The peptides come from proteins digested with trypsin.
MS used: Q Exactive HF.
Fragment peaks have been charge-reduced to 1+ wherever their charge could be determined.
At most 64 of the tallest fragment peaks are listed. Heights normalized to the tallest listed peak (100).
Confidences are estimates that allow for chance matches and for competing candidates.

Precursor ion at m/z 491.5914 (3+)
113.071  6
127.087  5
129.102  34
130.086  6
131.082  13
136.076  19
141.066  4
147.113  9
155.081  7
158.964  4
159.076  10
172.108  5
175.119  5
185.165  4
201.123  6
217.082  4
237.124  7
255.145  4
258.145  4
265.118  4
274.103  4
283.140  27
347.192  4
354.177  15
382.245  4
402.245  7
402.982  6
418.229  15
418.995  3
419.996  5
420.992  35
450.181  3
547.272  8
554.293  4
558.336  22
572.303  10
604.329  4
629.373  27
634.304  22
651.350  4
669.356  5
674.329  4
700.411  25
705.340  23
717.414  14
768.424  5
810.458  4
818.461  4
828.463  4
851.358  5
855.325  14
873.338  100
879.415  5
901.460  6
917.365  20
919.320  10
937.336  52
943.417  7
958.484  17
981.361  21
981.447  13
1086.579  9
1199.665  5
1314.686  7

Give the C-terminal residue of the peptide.
Lysine (K).

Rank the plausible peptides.
#1 GTDIKGPVASEAAEK, very strong

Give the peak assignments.
129.102 (y1-H2O), 130.086 (y1-NH3), 131.082 (a2), 141.066 (b2-H2O), 147.113 (y1), 159.076 (b2), 258.145 (b5^2), 274.103 (b3), 347.192 (y3), 382.245 (internal-KGPV), 418.229 (y4), 547.272 (y5), 554.293 (b6-H2O), 572.303 (b6), 634.304 (y6), 651.350 (b7-H2O), 669.356 (b7), 705.340 (y7), 768.424 (b8), 901.460 (y9), 958.484 (y10), 1086.579 (y11), 1199.665 (y12), 1314.686 (y13)

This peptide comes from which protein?
Large ribosomal subunit protein uL14 (rpl14p, A0A060HD91), residues 120 to 134.

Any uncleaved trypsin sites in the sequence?
Count: 1. Location: after K5.

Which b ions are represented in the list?
b2, b3, b5, b6, b7 and b8.

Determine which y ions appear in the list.
y1, y3, y4, y5, y6, y7, y9, y10, y11, y12 and y13.